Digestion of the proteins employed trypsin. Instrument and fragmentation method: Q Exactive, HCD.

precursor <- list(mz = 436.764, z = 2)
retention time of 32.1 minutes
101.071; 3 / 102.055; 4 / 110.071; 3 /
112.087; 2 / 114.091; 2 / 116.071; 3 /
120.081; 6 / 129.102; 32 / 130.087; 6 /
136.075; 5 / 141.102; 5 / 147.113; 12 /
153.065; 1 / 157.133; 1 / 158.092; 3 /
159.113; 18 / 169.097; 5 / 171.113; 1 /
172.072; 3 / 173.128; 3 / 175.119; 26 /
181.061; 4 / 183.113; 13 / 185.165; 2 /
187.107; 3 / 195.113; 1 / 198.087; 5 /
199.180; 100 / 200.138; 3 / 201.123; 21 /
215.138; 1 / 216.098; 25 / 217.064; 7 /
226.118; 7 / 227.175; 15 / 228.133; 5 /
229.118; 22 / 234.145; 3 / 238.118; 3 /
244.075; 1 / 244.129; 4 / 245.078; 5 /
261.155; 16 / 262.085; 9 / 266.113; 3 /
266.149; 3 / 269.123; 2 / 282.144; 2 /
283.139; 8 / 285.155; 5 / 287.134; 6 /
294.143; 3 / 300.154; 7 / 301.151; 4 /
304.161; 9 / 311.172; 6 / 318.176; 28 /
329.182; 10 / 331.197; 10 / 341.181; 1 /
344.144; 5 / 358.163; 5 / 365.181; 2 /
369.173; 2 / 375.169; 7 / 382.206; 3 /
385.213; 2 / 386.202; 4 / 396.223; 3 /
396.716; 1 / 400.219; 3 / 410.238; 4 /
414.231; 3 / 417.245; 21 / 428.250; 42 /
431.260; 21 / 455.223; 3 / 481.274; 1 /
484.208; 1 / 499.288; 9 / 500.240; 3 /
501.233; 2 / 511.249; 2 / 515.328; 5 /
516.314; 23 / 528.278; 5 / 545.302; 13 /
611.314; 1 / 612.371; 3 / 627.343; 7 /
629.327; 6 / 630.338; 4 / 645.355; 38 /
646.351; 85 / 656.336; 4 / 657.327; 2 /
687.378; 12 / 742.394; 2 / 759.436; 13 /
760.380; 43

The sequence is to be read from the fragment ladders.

The neutral mass calculated from the precursor m/z 436.764 and charge 2+ is 871.513 Da.

y ladder (C-terminus first), start = water + proton (19.018):
y1 147.113: +128.095 = K
y2 261.155: +114.042 = N
y3 318.176: +57.021 = G
y4 431.260: +113.084 = L/I
y5 545.302: +114.042 = N
y6 646.351: +101.049 = T
y7 759.436: +113.085 = L/I
Interval from the last y ion to the full peptide (MH+): 113.08 = L/I

In the b series, reading runs from the N-terminus and begins at a proton (1.007):
b2 227.175: +226.168 = a mass that would fit L/I + L/I
b? 612.371: +385.196 = a stretch that the mass alone does not identify
Step from the last b ion to MH+ less water: 242.14 = possibly E + L/I, or K + N

Calculated mass 871.513 Da; matched peptide LITNLGNK. The mass differences alone cannot distinguish L from I.

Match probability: 99%
Fragment ions: 199.180 [a2]; 646.351 [y6]; 428.250 [parent-NH3^2]; 129.102 [y1-H2O]; 318.176 [y3]; 431.260 [y4]; 261.155 [y2]; 227.175 [b2]; 759.436 [y7]; 545.302 [y5]; 147.113 [y1]; 329.182 [internal-ITN]; 130.087 [y1-NH3]; 311.172 [internal-ITN-H2O]; 629.327 [y6-NH3]; 285.155 [internal-NLG]; 528.278 [y5-NH3]; 386.202 [internal-TNLG]; 301.151 [y3-NH3]; 244.129 [y2-NH3]; 612.371 [b6]; 414.231 [y4-NH3]